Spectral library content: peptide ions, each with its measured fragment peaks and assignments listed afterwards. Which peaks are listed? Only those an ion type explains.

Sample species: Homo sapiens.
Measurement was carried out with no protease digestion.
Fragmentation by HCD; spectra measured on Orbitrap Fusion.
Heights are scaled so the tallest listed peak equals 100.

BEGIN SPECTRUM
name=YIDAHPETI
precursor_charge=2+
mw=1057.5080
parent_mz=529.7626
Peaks
84.044=4 imm. E-H2O
86.096=77 imm. L/I
110.071=40 imm. H
132.102=10 y1
136.076=100 imm. Y
199.108=5 int. PE-CO
215.139=4 y2-H2O
227.103=9 int. PE
233.150=7 y2
249.160=55 a2
277.155=17 b2
324.130=18 int. DAH
328.150=5 int. PET
437.214=5 int. IDAH
441.235=4 y4-H2O
459.245=16 y4
464.215=5 b8++
596.303=4 y5
600.278=8 b5
667.341=5 y6
764.354=4 y7-H2O
782.365=67 y7
826.370=6 b7
895.448=10 y8
927.418=8 b8
END SPECTRUM
Est. probability: 99%